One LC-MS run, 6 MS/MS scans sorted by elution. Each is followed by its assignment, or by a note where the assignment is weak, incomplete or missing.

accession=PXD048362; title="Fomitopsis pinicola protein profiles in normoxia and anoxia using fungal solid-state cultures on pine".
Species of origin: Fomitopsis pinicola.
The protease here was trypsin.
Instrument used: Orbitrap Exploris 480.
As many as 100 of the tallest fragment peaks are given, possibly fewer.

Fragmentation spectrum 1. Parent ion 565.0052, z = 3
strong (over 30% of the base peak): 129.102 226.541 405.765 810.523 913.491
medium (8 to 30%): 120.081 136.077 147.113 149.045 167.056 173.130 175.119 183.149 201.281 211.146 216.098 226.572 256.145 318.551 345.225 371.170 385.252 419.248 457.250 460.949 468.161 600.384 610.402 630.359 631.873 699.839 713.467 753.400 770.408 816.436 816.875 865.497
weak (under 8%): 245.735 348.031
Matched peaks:
- y1, 175.119
- y3, 385.252
- y7^2, 405.765
- y12^3, 460.949
- y5, 600.384
- y6, 713.467
- b7, 770.408
- y7, 810.523
Peptide call: QALKDDVLPLSKPLR
Reliability: 90%
Molecular formula: C76H133N21O22 | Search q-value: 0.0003 | Observed mass: 1691.994 Da | Stretches of unproven order: Q1-L3, K4-V7, S11-K12, P13-L14

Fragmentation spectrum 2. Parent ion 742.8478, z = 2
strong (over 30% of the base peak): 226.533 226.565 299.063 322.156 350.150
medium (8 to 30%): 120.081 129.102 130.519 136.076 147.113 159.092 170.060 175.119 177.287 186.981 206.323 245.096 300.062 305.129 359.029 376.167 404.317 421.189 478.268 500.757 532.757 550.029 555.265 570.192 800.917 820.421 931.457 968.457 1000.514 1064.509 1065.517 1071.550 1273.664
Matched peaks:
- y1-H2O, 129.102
- Imm-Y, 136.076
- y1, 147.113
- Imm-W, 159.092
- a2, 322.156
- b2, 350.150
- b3, 421.189
- y4, 478.268
- y9-CH4SO^2, 500.757
- y9^2, 532.757
- y7, 820.421
- y9-CH4SO, 1000.514
- y9, 1064.509
- y9 iso1, 1065.517
- y10-CH4SO, 1071.550
Peptide call: WYAPM(ox)IDNPAYK
Reliability: 90%
Molecular formula: C70H97N15O19S | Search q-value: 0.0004 | Observed mass: 1483.681 Da | Stretches of unproven order: W1-Y2, P4-M5, I6-N8, P9-Y11

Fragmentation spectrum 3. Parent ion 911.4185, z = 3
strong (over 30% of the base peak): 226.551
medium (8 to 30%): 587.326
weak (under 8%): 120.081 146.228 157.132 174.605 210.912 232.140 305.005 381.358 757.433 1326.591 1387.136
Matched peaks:
- Imm-F, 120.081
- a2, 157.132
- y2, 232.140
- y6, 587.326
- y8, 757.433
- b11, 1326.591
Peptide call: ALADYRENM(ox)VFSDNDM(ox)AGIGNIAGR
Reliability: 60%
Observed mass: 2731.234 Da

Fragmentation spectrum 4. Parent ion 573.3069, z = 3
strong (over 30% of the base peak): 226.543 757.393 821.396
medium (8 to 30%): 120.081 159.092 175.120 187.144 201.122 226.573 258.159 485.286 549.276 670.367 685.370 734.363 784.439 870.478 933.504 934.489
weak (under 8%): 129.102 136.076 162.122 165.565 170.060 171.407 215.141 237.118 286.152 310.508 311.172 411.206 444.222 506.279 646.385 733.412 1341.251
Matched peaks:
- Imm-W, 159.092
- y1, 175.120
- a2, 258.159
- b2, 286.152
- y7^2, 411.206
- y4-CH4SO, 485.286
- y4, 549.276
- y6-CH4SO, 670.367
- b6, 685.370
- y6, 734.363
- b7, 784.439
- y7, 821.396
- y8-CH4SO, 870.478
- y8, 934.489
Peptide call: WVLQSAVLSGQNM(ox)LR
Reliability: 99%
Molecular formula: C75H124N22O22S | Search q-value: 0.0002 | Observed mass: 1716.899 Da | Stretches of unproven order: W1-V2, L3-A6, G10-Q11, N12-L14

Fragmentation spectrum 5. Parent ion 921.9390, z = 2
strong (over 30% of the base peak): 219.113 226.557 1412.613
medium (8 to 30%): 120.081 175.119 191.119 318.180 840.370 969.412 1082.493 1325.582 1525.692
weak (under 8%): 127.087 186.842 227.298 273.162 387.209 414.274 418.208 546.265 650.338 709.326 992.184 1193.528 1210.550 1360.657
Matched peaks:
- Imm-F, 120.081
- y1, 175.119
- a2, 191.119
- b2, 219.113
- b3, 318.180
- y3, 418.208
- y4, 546.265
- y5, 709.326
- y6, 840.370
- y7, 969.412
- y8, 1082.493
- y9-NH3, 1193.528
- y9, 1210.550
- y10, 1325.582
- y11, 1412.613
- y12, 1525.692
Peptide call: FAVLSDQLEMYQQDR
Reliability: 99%
Molecular formula: C80H123N21O27S | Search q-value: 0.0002 | Observed mass: 1841.863 Da | Stretches of unproven order: F1-A2, Q13-D14

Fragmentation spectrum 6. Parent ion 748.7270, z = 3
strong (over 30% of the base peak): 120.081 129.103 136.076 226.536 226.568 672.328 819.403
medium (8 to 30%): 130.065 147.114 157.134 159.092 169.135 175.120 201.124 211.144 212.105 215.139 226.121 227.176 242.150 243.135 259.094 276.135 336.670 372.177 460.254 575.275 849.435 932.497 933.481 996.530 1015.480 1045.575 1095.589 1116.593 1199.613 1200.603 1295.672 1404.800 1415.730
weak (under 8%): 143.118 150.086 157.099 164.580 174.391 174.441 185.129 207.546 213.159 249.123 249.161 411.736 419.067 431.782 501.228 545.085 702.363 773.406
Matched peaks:
- Imm-F, 120.081
- y1, 175.120
- internal GPA, 226.121
- internal GIA, 242.150
- b3, 276.135
- y6^2, 336.670
- y4, 460.254
- y5, 575.275
- y6, 672.328
- y7, 819.403
- y8, 932.497
- b11, 1015.480
- y9, 1045.575
- y10, 1116.593
- b13, 1199.613
- b14-NH3, 1295.672
- y13, 1415.730
Peptide call: GAFLGPASQEGIAILFPDTSPR
Reliability: 99%
Molecular formula: C102H158N26O31 | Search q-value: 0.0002 | Observed mass: 2243.159 Da | Stretches of unproven order: G1-F3, L4-Q9, E10-G11, T19-P21